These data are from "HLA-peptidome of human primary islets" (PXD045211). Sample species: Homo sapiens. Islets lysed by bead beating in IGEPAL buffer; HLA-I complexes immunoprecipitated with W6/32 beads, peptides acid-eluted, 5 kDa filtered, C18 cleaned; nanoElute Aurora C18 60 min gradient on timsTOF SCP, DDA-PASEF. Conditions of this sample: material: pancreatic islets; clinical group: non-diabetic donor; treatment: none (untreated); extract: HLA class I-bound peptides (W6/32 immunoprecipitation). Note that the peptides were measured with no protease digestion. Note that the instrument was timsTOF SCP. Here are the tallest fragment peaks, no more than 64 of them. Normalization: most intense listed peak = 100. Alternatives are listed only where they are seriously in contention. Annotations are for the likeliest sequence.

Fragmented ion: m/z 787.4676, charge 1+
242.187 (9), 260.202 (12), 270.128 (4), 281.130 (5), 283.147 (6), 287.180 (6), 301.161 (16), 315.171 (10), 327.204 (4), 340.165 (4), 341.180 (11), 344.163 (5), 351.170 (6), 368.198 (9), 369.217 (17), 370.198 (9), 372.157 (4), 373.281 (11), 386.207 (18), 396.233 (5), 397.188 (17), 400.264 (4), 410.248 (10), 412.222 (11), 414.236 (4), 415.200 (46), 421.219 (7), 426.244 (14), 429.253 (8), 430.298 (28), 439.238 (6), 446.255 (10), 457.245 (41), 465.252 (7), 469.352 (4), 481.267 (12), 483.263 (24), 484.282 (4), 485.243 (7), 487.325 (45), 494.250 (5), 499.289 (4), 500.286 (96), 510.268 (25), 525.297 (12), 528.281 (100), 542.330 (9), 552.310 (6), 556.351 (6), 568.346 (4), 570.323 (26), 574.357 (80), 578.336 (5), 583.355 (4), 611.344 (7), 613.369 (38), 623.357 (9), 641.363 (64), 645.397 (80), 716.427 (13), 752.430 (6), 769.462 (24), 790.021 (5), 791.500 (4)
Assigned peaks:
m/z 242.187: y2-H2O+
m/z 260.202: y2+
m/z 283.147: b4-H2O+
m/z 315.171: internal-SGGL
m/z 340.165: b5-H2O+
m/z 373.281: y3+
m/z 397.188: b6-H2O+
m/z 415.200: b6+
m/z 430.298: y4+
m/z 487.325: y5+
m/z 500.286: a7+
m/z 510.268: b7-H2O+
m/z 528.281: b7+
m/z 556.351: y6-H2O+
m/z 574.357: y6+
m/z 613.369: a8+
m/z 623.357: b8-H2O+
m/z 641.363: b8+
m/z 645.397: y7+
m/z 716.427: y8+
m/z 769.462: prec-H2O+
ID: AAASGGLLK
Match confidence: very high, 99%
Modified residues: none
Elemental formula: C34H62N10O11
Source protein: Deubiquitinating protein VCPIP1 (VCPIP1, Q96JH7)
Species: Homo sapiens
Measured neutral mass: 786.460 Da
Residues the ladder does not order: none